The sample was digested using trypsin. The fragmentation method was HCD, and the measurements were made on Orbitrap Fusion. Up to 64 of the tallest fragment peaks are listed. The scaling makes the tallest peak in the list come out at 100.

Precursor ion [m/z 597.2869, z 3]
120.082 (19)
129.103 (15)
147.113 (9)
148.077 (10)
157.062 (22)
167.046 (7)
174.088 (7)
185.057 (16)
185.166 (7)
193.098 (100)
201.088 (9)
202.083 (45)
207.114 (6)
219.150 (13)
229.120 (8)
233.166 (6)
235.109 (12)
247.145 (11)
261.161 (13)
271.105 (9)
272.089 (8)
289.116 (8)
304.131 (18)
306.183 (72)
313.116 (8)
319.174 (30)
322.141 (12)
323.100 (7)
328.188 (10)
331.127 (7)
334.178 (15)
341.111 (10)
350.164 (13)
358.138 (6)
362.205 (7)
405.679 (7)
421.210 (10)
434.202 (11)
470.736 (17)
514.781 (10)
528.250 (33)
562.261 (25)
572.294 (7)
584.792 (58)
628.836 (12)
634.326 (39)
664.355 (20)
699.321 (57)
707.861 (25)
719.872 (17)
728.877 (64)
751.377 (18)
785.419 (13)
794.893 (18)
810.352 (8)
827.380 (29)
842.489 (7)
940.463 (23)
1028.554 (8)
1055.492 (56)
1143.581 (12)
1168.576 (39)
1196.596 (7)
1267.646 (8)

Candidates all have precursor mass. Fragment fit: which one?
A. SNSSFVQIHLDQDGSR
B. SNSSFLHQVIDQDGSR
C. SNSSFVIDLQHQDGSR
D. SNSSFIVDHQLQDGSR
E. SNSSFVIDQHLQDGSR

Choose C, SNSSFVIDLQHQDGSR. In terms of matched b and y ions, the counts are 12 for A, 10 for B, 19 for C, 14 for D and 16 for E.

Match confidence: secure, 99%
Peak labels: 120.082 immonium F, 174.088 a2, 185.057 b2-NH3, 202.083 b2, 207.114 internal SF-CO, 219.150 internal FV-CO, 229.120 internal ID, 235.109 internal SF, 247.145 internal FV, 271.105 b3-H2O, 272.089 b3-NH3, 289.116 b3, 304.131 internal SSF-H2O, 319.174 y3, 322.141 internal SSF, 328.188 internal VID, 334.178 internal SFV, 350.164 y6++, 358.138 b4-H2O, 405.679 y7-NH3++, 421.210 internal SSFV, 434.202 y4, 470.736 y8++, 528.250 y9++, 562.261 y5, 584.792 y10++, 634.326 y11++, 699.321 y6, 707.861 y12++, 751.377 y13++, 794.893 y14++, 810.352 y7-NH3, 827.380 y7, 940.463 y8, 1055.492 y9, 1168.576 y10, 1267.646 y11